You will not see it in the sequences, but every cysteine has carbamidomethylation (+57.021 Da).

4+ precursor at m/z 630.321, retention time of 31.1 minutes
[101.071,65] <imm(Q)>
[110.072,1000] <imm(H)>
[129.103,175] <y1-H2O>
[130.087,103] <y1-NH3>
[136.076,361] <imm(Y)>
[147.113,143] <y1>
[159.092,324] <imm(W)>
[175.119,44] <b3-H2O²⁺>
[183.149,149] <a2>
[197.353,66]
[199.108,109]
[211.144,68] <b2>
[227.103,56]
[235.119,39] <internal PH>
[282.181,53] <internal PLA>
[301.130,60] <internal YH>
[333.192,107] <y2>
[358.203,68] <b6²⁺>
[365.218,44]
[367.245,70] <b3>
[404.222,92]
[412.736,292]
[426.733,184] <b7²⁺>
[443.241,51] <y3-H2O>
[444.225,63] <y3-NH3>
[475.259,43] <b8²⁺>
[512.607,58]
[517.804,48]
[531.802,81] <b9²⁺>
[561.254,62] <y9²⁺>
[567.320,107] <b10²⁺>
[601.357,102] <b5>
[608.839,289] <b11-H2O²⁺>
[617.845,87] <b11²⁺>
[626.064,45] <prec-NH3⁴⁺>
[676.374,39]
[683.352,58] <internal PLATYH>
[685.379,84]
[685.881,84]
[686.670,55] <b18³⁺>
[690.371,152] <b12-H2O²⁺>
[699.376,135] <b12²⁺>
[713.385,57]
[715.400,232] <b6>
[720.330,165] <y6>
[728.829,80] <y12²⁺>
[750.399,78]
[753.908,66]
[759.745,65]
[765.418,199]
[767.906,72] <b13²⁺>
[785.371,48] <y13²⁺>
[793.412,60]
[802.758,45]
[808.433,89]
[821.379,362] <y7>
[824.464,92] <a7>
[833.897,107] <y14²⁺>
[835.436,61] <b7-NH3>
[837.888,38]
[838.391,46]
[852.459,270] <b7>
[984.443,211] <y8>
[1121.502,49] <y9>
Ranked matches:
1) PLRPHNHPLATYHYTGSDQWK	90%
PTMs: none
Molecular formula: C115H164N34O31
Monoisotopic mass: 2517.2302 Da
Explained intensity: 78%
From protein: Mitotic deacetylase-associated SANT domain protein (MIDEAS, Q6PJG2)
Taxon: Homo sapiens

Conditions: The origin of the sample is Homo sapiens. The sample: strain: HEK293; material: cells; fraction: 04. Digestion was done with trypsin. Precursors were fragmented using HCD.